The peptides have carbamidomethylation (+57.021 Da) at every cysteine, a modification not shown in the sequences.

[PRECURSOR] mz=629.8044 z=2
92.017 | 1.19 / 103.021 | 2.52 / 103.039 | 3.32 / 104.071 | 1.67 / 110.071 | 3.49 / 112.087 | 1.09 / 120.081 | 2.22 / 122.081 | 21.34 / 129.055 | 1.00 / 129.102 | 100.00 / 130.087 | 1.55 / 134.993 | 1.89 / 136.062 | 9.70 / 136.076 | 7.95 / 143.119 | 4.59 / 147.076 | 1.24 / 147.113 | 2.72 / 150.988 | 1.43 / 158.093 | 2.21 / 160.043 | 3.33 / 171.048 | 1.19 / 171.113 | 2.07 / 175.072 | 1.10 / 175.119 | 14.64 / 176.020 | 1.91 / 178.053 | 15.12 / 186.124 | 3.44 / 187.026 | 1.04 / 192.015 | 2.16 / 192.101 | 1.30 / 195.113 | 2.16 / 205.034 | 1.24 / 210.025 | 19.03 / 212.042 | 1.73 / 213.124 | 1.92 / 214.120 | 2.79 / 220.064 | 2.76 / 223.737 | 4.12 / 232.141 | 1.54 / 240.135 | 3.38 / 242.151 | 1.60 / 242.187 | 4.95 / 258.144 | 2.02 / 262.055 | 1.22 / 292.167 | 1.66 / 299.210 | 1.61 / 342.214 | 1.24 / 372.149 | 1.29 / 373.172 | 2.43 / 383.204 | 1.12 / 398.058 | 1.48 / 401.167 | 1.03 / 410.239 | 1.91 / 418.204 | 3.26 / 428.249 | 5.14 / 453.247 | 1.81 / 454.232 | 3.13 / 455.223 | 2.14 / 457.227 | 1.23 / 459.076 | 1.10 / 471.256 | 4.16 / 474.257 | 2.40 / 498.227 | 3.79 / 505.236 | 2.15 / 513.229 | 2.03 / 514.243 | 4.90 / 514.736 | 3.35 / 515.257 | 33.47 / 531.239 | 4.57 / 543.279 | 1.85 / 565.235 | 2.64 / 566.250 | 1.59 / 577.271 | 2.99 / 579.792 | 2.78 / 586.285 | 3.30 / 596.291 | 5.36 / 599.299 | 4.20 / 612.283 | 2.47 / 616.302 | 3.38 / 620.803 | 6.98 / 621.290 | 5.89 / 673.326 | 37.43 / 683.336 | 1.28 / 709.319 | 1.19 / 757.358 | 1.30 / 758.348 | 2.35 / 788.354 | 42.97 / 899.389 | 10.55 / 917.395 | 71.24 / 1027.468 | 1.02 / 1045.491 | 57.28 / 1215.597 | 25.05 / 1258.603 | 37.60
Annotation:
175.119,y1
418.204,y4
515.257,y5
616.302,y6
673.326,y7
788.354,y8
917.395,y9
1045.491,y10
579.792,y11++
214.120,b2
342.214,b3
471.256,b4
586.285,b5
158.093,y1-NH3
498.227,y5-NH3
899.389,y9-H2O
514.243,y10-H2O++
514.736,y10-NH3++
453.247,b4-H2O
454.232,b4-NH3
186.124,a2
620.803,p-H2O++
621.290,p-NH3++
1258.603,p
240.135,int. KE-H2O
242.187,int. IK
258.144,int. KE
373.172,int. KED
112.087,immonium R-NH3
Candidate: [+43.0058]-GIKEDGTPGGER (80%) / something unlisted (20%)

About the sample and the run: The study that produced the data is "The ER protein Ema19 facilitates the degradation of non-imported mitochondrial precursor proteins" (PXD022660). The study covers Chlamydomonas reinhardtii and Saccharomyces cerevisiae. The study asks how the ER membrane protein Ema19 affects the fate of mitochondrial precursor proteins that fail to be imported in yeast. Experimental condition: material: cell lysate; medium: full medium with 2% glucose; extract: GFP-Trap co-immunoprecipitation, on-bead tryptic digest. The digest was prepared with trypsin. The measurements were made on Q Exactive HF. Peaks come from MaxQuant's processed lists, in which most multiply charged fragments are given as 1+.